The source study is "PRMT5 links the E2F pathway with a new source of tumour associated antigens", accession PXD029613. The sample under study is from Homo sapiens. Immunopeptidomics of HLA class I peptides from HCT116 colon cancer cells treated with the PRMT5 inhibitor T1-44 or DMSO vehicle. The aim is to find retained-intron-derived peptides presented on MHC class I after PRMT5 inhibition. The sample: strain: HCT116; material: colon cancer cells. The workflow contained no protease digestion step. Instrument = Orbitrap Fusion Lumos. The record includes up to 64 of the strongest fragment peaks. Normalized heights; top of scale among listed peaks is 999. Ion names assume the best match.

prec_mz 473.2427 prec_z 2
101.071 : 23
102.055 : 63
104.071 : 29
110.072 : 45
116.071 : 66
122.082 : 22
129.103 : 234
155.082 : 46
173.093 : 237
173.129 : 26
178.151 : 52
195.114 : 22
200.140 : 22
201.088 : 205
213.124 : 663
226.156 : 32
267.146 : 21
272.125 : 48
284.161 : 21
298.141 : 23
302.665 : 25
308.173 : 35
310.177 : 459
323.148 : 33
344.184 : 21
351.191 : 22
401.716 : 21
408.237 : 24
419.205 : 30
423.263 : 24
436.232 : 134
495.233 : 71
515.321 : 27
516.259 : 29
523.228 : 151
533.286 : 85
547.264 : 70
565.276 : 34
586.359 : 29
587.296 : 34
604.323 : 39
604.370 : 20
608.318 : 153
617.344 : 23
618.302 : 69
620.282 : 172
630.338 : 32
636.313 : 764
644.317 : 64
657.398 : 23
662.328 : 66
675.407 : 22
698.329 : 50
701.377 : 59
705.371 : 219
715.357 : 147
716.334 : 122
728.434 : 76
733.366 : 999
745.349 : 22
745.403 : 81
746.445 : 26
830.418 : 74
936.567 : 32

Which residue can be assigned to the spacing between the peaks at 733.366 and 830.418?
The gap amounts to 97.052; the matching residue is proline (P) at residue mass 97.053.

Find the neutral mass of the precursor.
944.471 Da, where the mass equals 2 times (m/z − 1.00728).

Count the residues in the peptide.
9 residues in total.

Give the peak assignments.
Q immonium at 101.071 | E immonium at 102.055 | H immonium at 110.072 | y1 at 116.071 | a2 at 173.093 | y2-18 at 195.114 | b2 at 201.088 | y2 at 213.124 | internal GHL at 308.173 | y3 at 310.177 | internal QGH at 323.148 | y4 at 423.263 | internal QGHL at 436.232 | a5 at 495.233 | b5 at 523.228 | a6 at 608.318 | y6 at 617.344 | b6-18 at 618.302 | b6 at 636.313 | a7 at 705.371 | b7-18 at 715.357 | b7-17 at 716.334 | b7 at 733.366 | y7 at 745.403 | b8 at 830.418

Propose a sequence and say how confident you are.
{"AEQGHLPPP": "firm, 99%"}